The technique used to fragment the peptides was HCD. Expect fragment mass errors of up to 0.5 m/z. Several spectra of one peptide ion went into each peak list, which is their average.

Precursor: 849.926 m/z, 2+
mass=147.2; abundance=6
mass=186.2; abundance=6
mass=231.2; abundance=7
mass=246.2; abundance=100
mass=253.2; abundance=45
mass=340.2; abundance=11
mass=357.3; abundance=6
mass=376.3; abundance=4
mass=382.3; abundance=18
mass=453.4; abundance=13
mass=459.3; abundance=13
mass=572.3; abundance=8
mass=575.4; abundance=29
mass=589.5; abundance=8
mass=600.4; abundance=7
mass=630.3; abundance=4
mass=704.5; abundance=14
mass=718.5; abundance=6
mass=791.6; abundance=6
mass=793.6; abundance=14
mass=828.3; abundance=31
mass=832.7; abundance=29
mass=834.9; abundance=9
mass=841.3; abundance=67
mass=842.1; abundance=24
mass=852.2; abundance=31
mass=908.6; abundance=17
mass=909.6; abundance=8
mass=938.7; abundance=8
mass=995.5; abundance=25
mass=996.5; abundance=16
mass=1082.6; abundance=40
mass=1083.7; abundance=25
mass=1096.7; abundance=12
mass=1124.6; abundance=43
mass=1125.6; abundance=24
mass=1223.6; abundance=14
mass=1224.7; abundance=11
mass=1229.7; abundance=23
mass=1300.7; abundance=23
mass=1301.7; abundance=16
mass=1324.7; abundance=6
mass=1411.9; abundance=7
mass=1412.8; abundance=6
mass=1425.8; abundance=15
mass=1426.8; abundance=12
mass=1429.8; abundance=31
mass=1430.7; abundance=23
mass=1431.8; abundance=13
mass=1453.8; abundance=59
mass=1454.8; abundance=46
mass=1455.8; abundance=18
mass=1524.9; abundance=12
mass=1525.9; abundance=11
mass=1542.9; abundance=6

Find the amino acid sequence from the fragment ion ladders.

The precursor has m/z 849.926 and charge 2+, which gives a neutral mass of 1697.837 Da.

y ladder as read from the C-terminus, with water plus a proton (19.018) as the base:
y2 246.2: +227.2 = a gap that may be A + R, or K/Q + V, or L/I + N (this step gives no order)
y? 575.4: +329.2 = an unresolved gap
y? 908.6: +333.2 = a gap that may be F + W, or M(+15.99) + W (this step gives no order)
y? 1082.6: +174.0 = a gap that may be A + C, or S + S (this step gives no order)
y? 1229.7: +147.1 = F
y? 1300.7: +71.0 = A
y? 1429.8: +129.1 = E
Subtract the last y ion from the whole peptide (MH+): 269.0 = a gap that may be L/I + R (this step gives no order)

The b-ion series, read from the N-terminus, with a start of 1.007 (one proton):
b? 791.6: +790.6 = an unresolved gap
b? 938.7: +147.1 = F
b? 1124.6: +185.9 = a gap that may be W, or A + D, or E + G, or S + V (this step gives no order)
b? 1223.6: +99.0 = V
b? 1324.7: +101.1 = T
b? 1453.8: +129.1 = E
b? 1524.9: +71.1 = A
Beyond the last b ion, up to the whole peptide (MH+, less water): 155.9 = R

These singly charged ions give only part of the sequence: [269.0 Da]EAF[174.0 Da]F[185.9 Da]VTEAR.

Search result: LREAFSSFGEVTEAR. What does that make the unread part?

The gap of 269.0 is LR, calculated 269.185.
The gap of 174.0 is SS, calculated 174.064.
The gap of 185.9 is GE, calculated 186.064.
Whole peptide: calculated 1697.837 Da, measured 1697.837.

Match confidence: high
Peaks accounted for: 246.2: y2, 575.4: y5, 908.6: y8, 1082.6: y10, 1229.7: y11, 1300.7: y12, 1429.8: y13, 793.6: y14^2, 791.6: b7, 938.7: b8, 1124.6: b10, 1223.6: b11, 1324.7: b12, 1453.8: b13, 1524.9: b14, 357.3: y3-18, 459.3: y4-17, 1411.9: y13-18, 253.2: b2-17, 382.3: b3-17, 453.4: b4-17, 600.4: b5-17, 718.5: b13-18^2, 589.5: a5, 1425.8: a13, 704.5: y6 or b6, 995.5: y9 or b9, 841.3: p-18^2, 909.6: y8 isotope, 1083.7: y10 isotope, 1125.6: b10 isotope, 1224.7: b11 isotope, 1301.7: y12 isotope, 1412.8: y13-18 isotope, 1430.7: y13 isotope, 1454.8: b13 isotope, 1525.9: b14 isotope